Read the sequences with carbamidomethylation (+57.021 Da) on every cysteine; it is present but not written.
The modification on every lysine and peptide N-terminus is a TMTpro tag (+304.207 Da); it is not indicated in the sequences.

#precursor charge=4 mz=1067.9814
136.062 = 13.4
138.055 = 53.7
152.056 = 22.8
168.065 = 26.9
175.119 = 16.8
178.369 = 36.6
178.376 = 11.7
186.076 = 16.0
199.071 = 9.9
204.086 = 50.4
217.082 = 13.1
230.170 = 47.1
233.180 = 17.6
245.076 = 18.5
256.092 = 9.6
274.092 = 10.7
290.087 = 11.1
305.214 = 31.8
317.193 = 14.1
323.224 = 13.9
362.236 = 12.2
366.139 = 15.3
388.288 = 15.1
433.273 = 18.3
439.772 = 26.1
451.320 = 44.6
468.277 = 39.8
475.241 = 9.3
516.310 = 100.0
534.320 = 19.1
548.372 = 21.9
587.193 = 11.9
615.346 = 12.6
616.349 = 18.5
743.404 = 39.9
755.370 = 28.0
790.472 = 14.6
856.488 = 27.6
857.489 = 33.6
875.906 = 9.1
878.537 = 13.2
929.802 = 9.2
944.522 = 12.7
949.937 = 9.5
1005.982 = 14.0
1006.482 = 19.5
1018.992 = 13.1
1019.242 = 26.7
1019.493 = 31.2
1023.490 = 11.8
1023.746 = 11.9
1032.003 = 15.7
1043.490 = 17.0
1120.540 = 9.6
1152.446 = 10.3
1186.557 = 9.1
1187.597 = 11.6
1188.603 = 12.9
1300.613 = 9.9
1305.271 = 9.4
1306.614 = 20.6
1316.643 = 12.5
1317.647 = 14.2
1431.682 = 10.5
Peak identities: y(1) = 175.119, y(3) = 317.193, y(5) = 878.537, y(5)++ = 439.772, y(10)++ = 755.370, y(21)+++ = 1043.490, b(1) = 362.236, b(2) = 433.273, b(13)++ = 1023.490, y(13)-H3PO4++ = 875.906, y(15)-H3PO4++ = 1005.982, b(3)-H3PO4 = 516.310, b(14)-H3PO4++ = 1032.003, tag ion = 305.214, y(15)-H3PO4++ M+1 = 1006.482
Best match: GAT(+79.97)PAEDDEDKDIDLFGS(+79.97)DEEEEDKEAAR (prob. 0.90)
Modifications: phosphorylation on T3 and phosphorylation on S18
Chemical formula: C154[13C]21H275N37[15N]6O75P2
Calculated mass: 4267.9028 Da
Intensity explained: 27%
Cleavages seen: 8 of 28
Taxon: Mus musculus
Stretches of unproven order: T3-D8, E9-I13, D14-D19, E20-D24, K25-E26

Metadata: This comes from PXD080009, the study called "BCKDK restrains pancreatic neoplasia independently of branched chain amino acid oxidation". Material from Mus musculus was analysed. Sample conditions: material: pancreas tissue; extract: phosphopeptide enrichment (Fe-NTA). The digestion used trypsin. Measured on Orbitrap Fusion Lumos (HCD).